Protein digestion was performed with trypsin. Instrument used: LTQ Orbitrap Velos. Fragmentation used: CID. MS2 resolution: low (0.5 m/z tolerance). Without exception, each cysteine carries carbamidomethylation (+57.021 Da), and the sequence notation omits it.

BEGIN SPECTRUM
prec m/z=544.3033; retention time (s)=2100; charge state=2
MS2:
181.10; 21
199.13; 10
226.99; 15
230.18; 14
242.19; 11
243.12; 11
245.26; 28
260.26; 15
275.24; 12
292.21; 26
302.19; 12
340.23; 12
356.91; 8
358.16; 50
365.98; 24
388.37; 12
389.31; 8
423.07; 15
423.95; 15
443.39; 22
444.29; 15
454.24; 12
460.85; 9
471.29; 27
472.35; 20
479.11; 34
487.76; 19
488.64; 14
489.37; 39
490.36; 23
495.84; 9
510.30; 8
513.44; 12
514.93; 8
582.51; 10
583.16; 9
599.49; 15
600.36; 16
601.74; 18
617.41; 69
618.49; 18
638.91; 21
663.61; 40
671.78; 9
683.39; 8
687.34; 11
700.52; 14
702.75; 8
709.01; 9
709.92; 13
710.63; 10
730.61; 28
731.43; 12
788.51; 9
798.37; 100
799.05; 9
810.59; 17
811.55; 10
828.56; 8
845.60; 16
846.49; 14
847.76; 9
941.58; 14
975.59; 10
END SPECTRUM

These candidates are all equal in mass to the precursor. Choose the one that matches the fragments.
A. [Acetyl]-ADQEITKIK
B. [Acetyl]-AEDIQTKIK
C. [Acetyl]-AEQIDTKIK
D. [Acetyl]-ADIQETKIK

Answer: B
In terms of matched b and y ions, the counts are 14 for A, 17 for B, 14 for C and 11 for D.

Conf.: near certain, 99%
What each peak is:
- 260.26: y2+
- 388.37: y3+
- 489.37: y4+
- 245.26: y4++
- 617.41: y5+
- 730.61: y6+
- 365.98: y6++
- 845.60: y7+
- 243.12: b2+
- 358.16: b3+
- 471.29: b4+
- 941.58: b8+
- 242.19: y2-H2O+
- 356.91: y6-H2O++
- 340.23: b3-H2O+
- 683.39: b6-NH3+
- 828.56: b7+ or y7-NH3+
- 618.49: y5+ isotope
- 731.43: y6+ isotope